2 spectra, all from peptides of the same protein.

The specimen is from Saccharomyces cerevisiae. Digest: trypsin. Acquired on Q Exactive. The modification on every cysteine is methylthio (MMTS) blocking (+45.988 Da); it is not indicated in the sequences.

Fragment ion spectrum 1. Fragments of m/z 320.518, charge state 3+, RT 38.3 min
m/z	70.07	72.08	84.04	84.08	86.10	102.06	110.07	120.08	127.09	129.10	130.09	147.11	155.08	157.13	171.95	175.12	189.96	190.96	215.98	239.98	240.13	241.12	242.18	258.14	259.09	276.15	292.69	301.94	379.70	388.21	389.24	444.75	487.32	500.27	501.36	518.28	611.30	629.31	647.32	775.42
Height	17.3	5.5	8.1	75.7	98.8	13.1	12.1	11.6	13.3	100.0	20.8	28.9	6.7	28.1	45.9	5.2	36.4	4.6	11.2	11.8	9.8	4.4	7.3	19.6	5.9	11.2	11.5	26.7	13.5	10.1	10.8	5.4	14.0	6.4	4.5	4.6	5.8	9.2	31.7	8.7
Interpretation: ALKEEIEK
Chance of being right: 99%
Other candidates: nothing close
Ion assignments:
imm E-H2O	84.04
imm K-NH3	84.08
imm L/I	86.10
imm E	102.06
y1-H2O	129.10
y1-NH3	130.09
y1	147.11
a2	157.13
y2-H2O	258.14
y2	276.15
y6-NH3²⁺	379.70
y6²⁺	388.21
y3	389.24
y7²⁺	444.75
y4-H2O	500.27
y4	518.28
y5-H2O	629.31
y5	647.32
y6	775.42

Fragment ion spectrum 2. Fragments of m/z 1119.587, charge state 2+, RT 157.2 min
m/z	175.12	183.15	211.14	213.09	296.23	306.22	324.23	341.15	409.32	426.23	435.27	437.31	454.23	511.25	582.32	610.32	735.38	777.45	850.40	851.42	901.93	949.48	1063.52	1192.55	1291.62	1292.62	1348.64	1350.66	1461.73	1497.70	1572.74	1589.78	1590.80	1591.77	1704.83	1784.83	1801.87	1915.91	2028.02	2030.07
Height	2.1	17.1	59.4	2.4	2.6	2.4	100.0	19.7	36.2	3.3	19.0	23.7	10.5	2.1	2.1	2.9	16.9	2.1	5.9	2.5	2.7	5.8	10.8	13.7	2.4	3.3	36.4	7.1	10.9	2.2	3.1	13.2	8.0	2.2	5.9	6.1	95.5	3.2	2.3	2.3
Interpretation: LPLIPDQIGVENVDNADFLR
Chance of being right: 99%
Other candidates: nothing close
Ion assignments:
y1	175.12
a2	183.15
b2	211.14
internal PD	213.09
a3	296.23
b3-H2O	306.22
b3	324.23
internal PDQ	341.15
a4	409.32
y3	435.27
b4	437.31
internal IPDQ	454.23
internal PDQIG	511.25
internal PDQIGV	610.32
y6	735.38
b7	777.45
y7	850.40
y8	949.48
y9	1063.52
y10	1192.55
y11	1291.62
y11 iso1	1292.62
y12	1348.64
y13	1461.73
y14-NH3	1572.74
y14	1589.78
y15	1704.83
y16-NH3	1784.83
y16	1801.87
y18	2028.02

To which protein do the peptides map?
E4 ubiquitin-protein ligase UFD2 (UFD2, P54860).

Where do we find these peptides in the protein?
ALKEEIEK (413-420), LPLIPDQIGVENVDNADFLR (497-516).

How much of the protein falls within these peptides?
3% (28 of 961 residues).